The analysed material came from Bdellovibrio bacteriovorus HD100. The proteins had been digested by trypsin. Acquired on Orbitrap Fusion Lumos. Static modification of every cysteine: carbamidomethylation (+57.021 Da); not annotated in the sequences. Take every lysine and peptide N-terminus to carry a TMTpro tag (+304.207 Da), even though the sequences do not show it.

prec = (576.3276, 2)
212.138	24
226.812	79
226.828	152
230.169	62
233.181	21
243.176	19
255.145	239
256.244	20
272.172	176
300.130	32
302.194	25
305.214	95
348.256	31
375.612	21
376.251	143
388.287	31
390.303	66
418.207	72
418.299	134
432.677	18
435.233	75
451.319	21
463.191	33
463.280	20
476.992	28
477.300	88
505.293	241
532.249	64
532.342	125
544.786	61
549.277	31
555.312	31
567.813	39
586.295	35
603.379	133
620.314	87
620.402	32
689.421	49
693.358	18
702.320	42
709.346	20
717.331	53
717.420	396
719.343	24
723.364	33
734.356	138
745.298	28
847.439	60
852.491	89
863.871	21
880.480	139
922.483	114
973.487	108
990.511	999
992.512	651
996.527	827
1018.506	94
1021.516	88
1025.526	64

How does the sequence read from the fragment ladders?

The neutral mass is 1150.641 Da for the 2+ precursor at m/z 576.3276.

y ladder (C-terminus first), start = water + proton (19.018):
y2 272.172: +253.154 = tentatively P + R, order unknown
y3 435.233: +163.061 = Y
y4 549.277: +114.044 = N
y5 620.314: +71.037 = A
y6 734.356: +114.042 = N
Delta (MH+ - last y): 417.29 = L/I with the terminal +304.21

b-ion series, N-terminus onward, starting at 1.007 (a proton):
b1 418.299: +417.292 = L/I with the terminal +304.21
b2 532.342: +114.043 = N
b3 603.379: +71.037 = A
b4 717.420: +114.041 = N
b5 880.480: +163.060 = Y
MH+ less water exceeds the last b ion by 253.16, corresponding to tentatively P + R, order unknown

Putting the steps together: LNANY[gap 253.154]. This is not a full sequence. Any L could be I.

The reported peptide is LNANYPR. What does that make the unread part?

The gap of 253.154 is PR, calculated 253.154.
Peptide mass: 1150.642 Da (calculated).

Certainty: 0.99
Labelled peaks:
ion	m/z
y2 +PR	272.172
y3 +Y	435.233
y4 +N	549.277
y5 +A	620.314
y6 +N	734.356
b1 +L	418.299
b2 +N	532.342
b3 +A	603.379
b4 +N	717.420
b5 +Y	880.480
y2-NH3	255.145
y3-NH3	418.207
y4-NH3	532.249
y6-NH3	717.331
a1	390.303
a4	689.421
a5	852.491
precursor-NH3++	567.813
int NAN	300.130
int NANY	463.191
intact tag	305.214